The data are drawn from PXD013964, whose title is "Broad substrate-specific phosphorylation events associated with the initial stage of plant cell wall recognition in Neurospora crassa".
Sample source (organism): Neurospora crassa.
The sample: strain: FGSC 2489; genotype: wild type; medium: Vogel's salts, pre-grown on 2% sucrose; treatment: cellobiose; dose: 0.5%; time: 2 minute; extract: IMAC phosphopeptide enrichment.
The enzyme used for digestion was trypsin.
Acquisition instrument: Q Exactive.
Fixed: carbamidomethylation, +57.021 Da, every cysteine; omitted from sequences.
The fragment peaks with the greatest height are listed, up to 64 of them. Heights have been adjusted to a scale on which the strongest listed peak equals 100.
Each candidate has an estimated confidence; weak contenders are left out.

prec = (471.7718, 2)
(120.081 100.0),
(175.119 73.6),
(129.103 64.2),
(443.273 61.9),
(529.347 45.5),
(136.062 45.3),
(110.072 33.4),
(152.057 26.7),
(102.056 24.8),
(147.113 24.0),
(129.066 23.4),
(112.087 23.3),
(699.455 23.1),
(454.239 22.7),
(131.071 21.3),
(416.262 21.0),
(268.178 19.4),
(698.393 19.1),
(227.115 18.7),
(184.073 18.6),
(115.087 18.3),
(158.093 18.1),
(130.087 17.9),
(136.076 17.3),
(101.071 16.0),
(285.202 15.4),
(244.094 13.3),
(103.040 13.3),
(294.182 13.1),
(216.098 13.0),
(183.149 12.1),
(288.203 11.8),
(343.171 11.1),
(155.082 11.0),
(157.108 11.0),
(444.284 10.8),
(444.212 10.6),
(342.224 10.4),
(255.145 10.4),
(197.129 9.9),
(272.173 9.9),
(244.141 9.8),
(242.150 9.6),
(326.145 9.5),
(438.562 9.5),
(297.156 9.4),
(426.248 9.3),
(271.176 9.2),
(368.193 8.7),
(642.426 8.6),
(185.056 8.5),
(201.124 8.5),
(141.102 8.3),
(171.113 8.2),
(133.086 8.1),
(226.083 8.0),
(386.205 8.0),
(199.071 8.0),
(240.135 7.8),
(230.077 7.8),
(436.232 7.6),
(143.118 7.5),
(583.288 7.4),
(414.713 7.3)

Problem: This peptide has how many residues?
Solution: It contains 9 residues.

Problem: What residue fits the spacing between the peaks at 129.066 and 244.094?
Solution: Subtraction gives 115.028, which matches the residue mass of aspartate (D) (115.027).

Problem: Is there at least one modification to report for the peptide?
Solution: No, nothing to report.

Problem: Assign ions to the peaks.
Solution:
101.071	a2
112.087	Imm-R-NH3
129.066	b2
157.108	y1-H2O
158.093	y1-NH3
175.119	y1
216.098	a3
226.083	b3-H2O
230.077	int(GDG)
244.094	b3
271.176	y2-NH3
288.203	y2
416.262	y3
529.347	y4
642.426	y5
699.455	y6

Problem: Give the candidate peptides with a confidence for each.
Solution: AGDGLIQIR (99%)

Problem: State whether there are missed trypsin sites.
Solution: There are none.

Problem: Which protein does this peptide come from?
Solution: Prohibitin (NCU08946, Q1K6R7), residues 231 to 239.

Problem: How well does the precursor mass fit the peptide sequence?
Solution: By calculation the m/z is 471.7720, which means an error of -0.4 ppm.